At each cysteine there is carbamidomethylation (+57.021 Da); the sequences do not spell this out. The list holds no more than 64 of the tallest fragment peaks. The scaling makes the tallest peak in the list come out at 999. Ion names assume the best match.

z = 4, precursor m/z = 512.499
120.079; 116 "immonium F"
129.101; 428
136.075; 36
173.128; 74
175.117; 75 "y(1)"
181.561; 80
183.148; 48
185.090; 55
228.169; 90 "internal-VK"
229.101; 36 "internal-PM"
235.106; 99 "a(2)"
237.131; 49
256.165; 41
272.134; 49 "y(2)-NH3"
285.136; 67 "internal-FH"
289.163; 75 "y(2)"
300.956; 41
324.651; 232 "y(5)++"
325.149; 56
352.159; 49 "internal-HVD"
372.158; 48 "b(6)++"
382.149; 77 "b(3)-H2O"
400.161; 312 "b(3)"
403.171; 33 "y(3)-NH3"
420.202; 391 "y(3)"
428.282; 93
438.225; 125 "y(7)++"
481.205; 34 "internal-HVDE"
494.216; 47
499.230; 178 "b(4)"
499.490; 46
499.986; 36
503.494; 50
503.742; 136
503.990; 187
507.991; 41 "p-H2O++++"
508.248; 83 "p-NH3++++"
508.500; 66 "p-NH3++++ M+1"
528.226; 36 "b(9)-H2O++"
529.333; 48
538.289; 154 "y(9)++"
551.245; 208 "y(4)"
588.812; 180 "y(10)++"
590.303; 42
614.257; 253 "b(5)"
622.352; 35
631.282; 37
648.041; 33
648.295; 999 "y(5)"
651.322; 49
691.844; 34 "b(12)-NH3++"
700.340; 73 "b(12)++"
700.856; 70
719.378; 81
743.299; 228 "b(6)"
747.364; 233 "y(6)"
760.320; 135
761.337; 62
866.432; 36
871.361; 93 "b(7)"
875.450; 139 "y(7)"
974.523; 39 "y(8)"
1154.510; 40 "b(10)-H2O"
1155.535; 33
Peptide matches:
#1 DFHVDEQTTVKVPMMNR [99%]
Modified residues: none; Molecular formula: C87H139N25O28S2; Monoisotopic mass: 2045.9663 Da; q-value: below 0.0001; From protein: Alpha-1-antiproteinase (SERPINA1, P34955); Location: 229-245; Order not shown by the fragments: D1-H3

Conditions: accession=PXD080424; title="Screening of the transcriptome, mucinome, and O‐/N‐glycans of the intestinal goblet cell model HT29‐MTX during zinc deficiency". The analysed material came from Homo sapiens. Peptides were generated by digestion with trypsin. For these measurements the instrument was Orbitrap Eclipse and fragmentation was done by HCD.